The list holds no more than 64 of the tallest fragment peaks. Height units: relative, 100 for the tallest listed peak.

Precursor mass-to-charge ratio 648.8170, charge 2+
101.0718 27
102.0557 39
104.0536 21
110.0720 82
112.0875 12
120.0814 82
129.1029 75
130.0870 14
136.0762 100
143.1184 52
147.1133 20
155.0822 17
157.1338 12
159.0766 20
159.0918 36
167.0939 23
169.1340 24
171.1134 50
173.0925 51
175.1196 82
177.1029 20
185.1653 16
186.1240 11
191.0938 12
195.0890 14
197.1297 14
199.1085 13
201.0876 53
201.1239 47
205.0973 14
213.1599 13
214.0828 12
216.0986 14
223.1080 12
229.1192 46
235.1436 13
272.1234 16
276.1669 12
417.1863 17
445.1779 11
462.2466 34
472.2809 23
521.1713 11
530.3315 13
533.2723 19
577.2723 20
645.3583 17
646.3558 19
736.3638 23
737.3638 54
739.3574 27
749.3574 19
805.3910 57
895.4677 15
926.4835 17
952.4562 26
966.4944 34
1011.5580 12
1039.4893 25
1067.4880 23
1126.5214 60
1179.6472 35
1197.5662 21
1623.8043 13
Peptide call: VASSFC(cam)DELLR
Probability correct: 99%
Modified residues: carbamidomethylation on C6
Bond coverage: 8 of 10
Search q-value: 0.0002
Observed mass: 1295.619 Da
Ions assigned: 102.0557: imm E, 112.0875: imm R-NH3, 120.0814: imm F, 143.1184: a2, 171.1134: b2, 175.1196: y1, 530.3315: y4, 645.3583: y5, 805.3910: y6, 952.4562: y7, 1039.4893: y8, 1126.5214: y9, 1197.5662: y10

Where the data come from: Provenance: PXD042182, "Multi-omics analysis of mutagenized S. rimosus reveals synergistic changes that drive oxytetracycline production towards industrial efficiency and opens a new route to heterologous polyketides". The material is from Streptomyces rimosus subsp. rimosus. Sample conditions: material: cells. The proteins had been digested by trypsin. Analysis was carried out on Q Exactive HF. Processing: isotope clusters collapsed and converted to charge 1; other peaks left as measured.